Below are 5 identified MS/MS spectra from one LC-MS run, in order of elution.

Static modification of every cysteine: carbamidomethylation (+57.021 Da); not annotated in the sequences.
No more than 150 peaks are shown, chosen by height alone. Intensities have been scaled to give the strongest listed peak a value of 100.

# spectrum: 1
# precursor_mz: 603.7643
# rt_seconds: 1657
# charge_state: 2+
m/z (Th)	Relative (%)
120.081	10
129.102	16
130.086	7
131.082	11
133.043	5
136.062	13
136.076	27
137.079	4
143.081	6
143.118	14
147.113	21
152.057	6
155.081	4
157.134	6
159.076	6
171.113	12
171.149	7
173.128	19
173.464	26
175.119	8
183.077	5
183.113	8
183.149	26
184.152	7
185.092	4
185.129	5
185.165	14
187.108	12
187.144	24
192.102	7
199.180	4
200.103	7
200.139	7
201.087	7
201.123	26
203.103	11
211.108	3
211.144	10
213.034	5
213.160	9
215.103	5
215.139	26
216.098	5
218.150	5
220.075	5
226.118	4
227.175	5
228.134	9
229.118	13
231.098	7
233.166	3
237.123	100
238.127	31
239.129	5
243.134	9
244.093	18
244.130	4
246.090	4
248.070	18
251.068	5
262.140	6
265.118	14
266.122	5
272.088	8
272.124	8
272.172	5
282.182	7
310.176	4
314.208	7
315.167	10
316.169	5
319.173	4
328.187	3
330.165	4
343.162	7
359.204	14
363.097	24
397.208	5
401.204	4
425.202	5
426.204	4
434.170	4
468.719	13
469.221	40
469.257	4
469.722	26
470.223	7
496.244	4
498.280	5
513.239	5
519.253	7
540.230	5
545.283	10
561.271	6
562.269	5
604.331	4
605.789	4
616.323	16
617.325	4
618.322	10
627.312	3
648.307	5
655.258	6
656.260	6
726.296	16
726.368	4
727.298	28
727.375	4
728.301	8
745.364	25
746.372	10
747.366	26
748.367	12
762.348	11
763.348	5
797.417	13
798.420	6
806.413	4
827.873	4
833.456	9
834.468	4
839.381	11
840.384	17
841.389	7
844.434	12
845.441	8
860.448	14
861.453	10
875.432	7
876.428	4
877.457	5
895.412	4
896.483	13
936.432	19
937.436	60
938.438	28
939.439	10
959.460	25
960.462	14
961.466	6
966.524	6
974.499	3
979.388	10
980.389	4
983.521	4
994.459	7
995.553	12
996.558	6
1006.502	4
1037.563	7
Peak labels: 175.119 -> y1+ +R | 272.172 -> y2+ +P | 359.204 -> y3+ +S | 545.283 -> y4+ +W | 616.323 -> y5+ +A | 745.364 -> y6+ +E | 844.434 -> y7+ +V | 959.460 -> y8+ +D | 248.070 -> b2+ +SC | 363.097 -> b3+ +D | 220.075 -> a2+ | 133.043 -> immonium C(cam) | 617.325 -> y5+ isotope | 746.372 -> y6+ isotope | 845.441 -> y7+ isotope | 960.462 -> y8+ isotope | 961.466 -> y8+ 2nd isotope
Leading candidate: SCDVEAWSPR - high
Precursor error: +0.4 ppm; Matched intensity: 13%; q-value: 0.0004

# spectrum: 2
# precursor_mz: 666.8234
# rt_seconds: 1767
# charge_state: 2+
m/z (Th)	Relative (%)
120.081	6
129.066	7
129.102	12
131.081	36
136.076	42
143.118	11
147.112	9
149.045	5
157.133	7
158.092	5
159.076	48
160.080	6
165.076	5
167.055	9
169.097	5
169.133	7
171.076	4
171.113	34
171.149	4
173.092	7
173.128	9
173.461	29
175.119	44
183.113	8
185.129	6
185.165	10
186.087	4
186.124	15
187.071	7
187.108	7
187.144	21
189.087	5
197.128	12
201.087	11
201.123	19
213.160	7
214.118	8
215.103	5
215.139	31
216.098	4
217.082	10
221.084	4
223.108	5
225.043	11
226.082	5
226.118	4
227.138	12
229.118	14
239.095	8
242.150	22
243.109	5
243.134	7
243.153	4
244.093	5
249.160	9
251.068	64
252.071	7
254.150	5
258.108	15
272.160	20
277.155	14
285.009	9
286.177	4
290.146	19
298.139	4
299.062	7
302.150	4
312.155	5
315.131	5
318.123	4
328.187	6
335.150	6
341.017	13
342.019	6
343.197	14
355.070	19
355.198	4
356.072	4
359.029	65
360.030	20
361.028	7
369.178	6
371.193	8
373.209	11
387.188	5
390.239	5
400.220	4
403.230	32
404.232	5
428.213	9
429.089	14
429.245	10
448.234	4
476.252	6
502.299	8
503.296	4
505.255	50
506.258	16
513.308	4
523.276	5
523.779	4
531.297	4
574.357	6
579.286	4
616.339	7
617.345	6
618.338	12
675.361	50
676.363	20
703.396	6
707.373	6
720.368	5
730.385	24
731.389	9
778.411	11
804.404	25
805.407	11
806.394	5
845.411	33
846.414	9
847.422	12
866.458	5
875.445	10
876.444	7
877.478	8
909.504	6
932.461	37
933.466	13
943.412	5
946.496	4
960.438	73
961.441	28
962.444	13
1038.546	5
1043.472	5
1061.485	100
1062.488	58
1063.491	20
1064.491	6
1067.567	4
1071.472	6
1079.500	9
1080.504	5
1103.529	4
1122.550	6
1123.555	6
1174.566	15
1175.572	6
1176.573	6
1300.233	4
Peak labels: 175.119 -> y1+ +R | 290.146 -> y2+ +D | 403.230 -> y3+ +L | 502.299 -> y4+ +V | 616.339 -> y5+ +N | 730.385 -> y6+ +N | 845.411 -> y7+ +D | 960.438 -> y8+ +D | 1061.485 -> y9+ +T | 1174.566 -> y10+ +L | 159.076 -> b2+ +SA | 272.160 -> b3+ +L | 373.209 -> b4+ +T | 158.092 -> y1-NH3+ | 943.412 -> y8-NH3+ | 1043.472 -> y9-H2O+ | 254.150 -> b3-H2O+ | 355.198 -> b4-H2O+ | 131.081 -> a2+ | 286.177 -> int(ALT) | 328.187 -> int(VLD) | 160.080 -> b2+ isotope | 404.232 -> y3+ isotope | 731.389 -> y6+ isotope | 846.414 -> y7+ isotope | 961.441 -> y8+ isotope | 962.444 -> y8+ 2nd isotope | 1062.488 -> y9+ isotope | 1063.491 -> y9+ 2nd isotope | 1064.491 -> y9+ 3rd isotope | 1175.572 -> y10+ isotope | 1176.573 -> y10+ 2nd isotope
Leading candidate: SALTDDNNVLDR - very high
Precursor error: +0.4 ppm; Matched intensity: 34%; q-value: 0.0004

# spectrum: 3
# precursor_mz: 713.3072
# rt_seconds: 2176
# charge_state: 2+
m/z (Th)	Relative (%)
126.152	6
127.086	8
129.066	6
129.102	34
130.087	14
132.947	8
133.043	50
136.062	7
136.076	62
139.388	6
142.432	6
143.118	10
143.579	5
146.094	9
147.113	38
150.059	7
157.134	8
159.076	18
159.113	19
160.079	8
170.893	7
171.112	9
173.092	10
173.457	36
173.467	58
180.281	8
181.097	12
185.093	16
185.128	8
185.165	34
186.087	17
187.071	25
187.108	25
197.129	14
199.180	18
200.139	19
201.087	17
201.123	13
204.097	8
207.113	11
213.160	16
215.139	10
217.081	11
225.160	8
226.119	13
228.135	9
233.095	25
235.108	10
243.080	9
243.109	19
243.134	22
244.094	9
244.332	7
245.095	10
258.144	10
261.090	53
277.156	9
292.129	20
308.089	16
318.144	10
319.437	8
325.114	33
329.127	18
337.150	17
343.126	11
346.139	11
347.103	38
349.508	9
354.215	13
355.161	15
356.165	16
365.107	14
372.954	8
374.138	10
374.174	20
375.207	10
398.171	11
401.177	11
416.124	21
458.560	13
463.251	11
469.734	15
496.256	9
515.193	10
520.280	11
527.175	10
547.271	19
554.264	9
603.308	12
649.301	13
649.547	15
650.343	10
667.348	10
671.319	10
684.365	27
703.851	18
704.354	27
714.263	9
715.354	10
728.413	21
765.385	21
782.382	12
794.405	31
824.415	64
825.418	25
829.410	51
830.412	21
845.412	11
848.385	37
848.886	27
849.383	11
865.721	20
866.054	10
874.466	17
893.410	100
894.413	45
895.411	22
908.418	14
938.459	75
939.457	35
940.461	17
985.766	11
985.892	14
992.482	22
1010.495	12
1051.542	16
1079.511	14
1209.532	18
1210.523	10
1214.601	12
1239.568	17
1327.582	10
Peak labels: 147.113 -> y1+ +K | 520.280 -> y4+ +IME | 893.410 -> y7+ +PM(ox)E | 992.482 -> y8+ +V | 1079.511 -> y9+ +S | 187.071 -> b2+ +DA | 347.103 -> b3+ +C | 129.102 -> y1-H2O+ | 130.087 -> y1-NH3+ | 258.144 -> y2-H2O+ | 829.410 -> y7-CH4SO+ | 416.124 -> b4-H2O+ | 515.193 -> b5-H2O+ | 159.076 -> a2+ | 133.043 -> immonium C(cam) | 830.412 -> y7-CH4SO+ isotope | 894.413 -> y7+ isotope | 895.411 -> y7+ 2nd isotope
Leading candidate: DACSVPM(ox)EIMEK - high
Precursor error: +0.9 ppm; Matched intensity: 23%; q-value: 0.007

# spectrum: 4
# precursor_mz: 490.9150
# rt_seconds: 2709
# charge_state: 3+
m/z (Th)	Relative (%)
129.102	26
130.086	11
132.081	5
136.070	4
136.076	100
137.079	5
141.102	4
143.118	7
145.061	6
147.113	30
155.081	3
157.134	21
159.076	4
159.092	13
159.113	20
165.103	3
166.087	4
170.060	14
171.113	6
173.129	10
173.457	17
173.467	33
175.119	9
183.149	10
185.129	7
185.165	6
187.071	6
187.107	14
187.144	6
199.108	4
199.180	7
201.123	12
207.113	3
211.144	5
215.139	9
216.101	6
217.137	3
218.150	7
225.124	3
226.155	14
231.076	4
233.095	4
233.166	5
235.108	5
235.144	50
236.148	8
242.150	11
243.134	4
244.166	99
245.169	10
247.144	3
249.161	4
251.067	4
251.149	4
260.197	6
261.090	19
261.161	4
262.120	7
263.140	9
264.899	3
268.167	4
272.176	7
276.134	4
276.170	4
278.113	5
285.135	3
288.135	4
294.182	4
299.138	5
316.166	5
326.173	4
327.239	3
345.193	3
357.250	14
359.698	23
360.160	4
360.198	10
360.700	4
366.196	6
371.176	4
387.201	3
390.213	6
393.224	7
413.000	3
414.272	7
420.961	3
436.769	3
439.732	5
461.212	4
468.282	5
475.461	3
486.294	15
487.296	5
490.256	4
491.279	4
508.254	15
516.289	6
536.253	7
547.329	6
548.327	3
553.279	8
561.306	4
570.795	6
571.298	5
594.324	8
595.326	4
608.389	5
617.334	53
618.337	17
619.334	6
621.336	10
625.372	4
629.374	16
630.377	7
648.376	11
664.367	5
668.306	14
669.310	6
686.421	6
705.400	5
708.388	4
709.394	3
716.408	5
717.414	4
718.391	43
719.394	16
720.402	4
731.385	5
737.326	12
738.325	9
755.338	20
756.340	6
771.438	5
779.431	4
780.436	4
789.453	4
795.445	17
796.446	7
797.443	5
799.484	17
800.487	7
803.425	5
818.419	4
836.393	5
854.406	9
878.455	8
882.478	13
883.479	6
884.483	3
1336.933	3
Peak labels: 147.113 -> y1+ +K | 244.166 -> y2+ +P | 357.250 -> y3+ +I | 486.294 -> y4+ +E | 617.334 -> y5+ +M | 716.408 -> y6+ +V | 276.170 -> b2+ +KF | 390.213 -> b3+ +N | 553.279 -> b4+ +Y | 668.306 -> b5+ +D | 755.338 -> b6+ +S | 854.406 -> b7+ +V | 129.102 -> y1-H2O+ | 130.086 -> y1-NH3+ | 226.155 -> y2-H2O+ | 468.282 -> y4-H2O+ | 536.253 -> b4-NH3+ | 737.326 -> b6-H2O+ | 836.393 -> b7-H2O+ | 360.160 -> int(VME) | 136.076 -> immonium Y | 137.079 -> immonium Y isotope | 245.169 -> y2+ isotope | 487.296 -> y4+ isotope | 618.337 -> y5+ isotope | 669.310 -> b5+ isotope | 717.414 -> y6+ isotope | 738.325 -> b6-H2O+ isotope | 756.340 -> b6+ isotope
Leading candidate: KFNYDSVMEIPK - very high
Precursor error: +0.5 ppm; Matched intensity: 36%; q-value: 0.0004

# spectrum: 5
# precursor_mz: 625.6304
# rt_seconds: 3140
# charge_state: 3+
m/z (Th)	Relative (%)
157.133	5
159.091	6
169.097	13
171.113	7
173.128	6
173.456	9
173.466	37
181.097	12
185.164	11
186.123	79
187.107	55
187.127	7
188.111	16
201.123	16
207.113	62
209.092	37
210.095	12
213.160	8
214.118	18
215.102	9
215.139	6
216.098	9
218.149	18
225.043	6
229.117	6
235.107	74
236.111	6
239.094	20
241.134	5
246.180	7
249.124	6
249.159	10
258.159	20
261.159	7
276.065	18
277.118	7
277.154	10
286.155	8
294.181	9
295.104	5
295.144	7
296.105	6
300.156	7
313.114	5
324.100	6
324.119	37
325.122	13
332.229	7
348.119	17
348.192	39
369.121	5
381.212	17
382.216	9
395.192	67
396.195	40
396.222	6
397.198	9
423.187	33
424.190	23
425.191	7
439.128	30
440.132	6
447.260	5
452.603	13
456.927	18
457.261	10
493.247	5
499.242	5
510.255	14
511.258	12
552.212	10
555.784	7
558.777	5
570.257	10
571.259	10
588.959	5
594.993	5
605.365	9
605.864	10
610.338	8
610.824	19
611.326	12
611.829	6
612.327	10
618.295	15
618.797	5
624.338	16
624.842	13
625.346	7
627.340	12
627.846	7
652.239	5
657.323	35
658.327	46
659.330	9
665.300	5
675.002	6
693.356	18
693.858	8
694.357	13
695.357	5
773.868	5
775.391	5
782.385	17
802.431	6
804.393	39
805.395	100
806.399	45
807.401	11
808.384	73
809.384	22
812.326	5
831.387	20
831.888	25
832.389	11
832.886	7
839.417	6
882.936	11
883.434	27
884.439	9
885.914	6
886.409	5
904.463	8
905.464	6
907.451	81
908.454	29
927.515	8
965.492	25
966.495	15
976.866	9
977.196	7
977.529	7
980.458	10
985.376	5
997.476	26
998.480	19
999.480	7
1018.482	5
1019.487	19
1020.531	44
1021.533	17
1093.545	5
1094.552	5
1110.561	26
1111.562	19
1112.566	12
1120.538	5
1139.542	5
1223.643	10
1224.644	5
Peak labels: 332.229 -> y3+ +GKK | 610.338 -> y5+ +FM | 782.385 -> y7+ +GD | 883.434 -> y8+ +T | 997.476 -> y9+ +N | 499.242 -> y9++ | 1110.561 -> y10+ +I | 555.784 -> y10++ | 1223.643 -> y11+ +I | 773.868 -> y13++ +CY | 831.387 -> y14++ +D | 214.118 -> b2+ +NV | 652.239 -> b5+ +DCY | 980.458 -> y9-NH3+ | 186.123 -> a2+ | 187.127 -> a2+ isotope | 831.888 -> y14++ isotope | 832.389 -> y14++ 2nd isotope | 832.886 -> y14++ 3rd isotope | 884.439 -> y8+ isotope | 998.480 -> y9+ isotope | 999.480 -> y9+ 2nd isotope | 1111.562 -> y10+ isotope | 1112.566 -> y10+ 2nd isotope | 1224.644 -> y11+ isotope
Leading candidate: NVDCYIINTGDFMGKK - high
Precursor error: -0.5 ppm; Matched intensity: 16%; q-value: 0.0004

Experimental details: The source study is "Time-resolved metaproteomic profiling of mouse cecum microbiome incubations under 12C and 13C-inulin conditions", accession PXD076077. Enzyme: trypsin. Instrument and fragmentation method: Orbitrap Fusion, HCD.